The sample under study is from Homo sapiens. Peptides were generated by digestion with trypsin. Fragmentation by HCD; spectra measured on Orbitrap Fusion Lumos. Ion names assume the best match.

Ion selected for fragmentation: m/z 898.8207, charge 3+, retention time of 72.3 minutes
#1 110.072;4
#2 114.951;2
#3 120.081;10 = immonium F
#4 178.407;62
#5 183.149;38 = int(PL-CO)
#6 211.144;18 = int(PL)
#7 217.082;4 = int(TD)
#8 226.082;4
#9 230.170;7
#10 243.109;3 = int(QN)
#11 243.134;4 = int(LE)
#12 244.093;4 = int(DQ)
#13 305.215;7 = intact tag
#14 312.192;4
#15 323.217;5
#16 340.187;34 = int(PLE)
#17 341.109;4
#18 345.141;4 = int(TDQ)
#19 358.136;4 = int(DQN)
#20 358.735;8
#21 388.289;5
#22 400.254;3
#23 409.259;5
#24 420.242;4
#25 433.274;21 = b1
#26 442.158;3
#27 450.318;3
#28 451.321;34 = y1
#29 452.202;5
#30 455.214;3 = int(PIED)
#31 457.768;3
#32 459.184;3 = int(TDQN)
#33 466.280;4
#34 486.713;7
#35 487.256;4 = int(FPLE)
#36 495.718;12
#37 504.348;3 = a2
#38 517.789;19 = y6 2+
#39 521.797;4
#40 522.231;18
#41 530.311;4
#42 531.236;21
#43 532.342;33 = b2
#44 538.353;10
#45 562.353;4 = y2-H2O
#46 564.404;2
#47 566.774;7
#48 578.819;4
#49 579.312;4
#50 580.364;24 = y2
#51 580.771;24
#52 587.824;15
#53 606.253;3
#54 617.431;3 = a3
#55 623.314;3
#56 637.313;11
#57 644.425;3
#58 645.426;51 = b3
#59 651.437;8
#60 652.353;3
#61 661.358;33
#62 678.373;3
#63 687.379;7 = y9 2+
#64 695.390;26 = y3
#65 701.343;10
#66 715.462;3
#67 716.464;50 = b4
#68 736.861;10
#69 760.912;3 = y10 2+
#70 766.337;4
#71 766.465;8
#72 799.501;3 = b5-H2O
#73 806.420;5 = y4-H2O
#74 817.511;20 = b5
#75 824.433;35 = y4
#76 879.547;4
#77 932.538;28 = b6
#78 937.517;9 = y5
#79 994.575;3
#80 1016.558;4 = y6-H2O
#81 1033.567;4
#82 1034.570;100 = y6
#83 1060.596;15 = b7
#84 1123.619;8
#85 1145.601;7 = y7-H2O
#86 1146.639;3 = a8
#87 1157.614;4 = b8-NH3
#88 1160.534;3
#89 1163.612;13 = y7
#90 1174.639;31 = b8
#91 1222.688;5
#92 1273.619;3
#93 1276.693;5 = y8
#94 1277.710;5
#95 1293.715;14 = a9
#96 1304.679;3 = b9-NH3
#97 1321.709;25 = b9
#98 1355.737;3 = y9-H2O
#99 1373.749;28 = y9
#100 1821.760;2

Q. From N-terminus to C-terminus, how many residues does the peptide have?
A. The peptide has 18 residues.

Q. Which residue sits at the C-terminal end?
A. K (lysine).

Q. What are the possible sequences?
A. (+304.21)-QVLATDQNFPLEPIEDEK(+304.21)
Posterior probability: 99%

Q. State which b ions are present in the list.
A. b1, b2, b3, b4, b5, b6, b7, b8 and b9.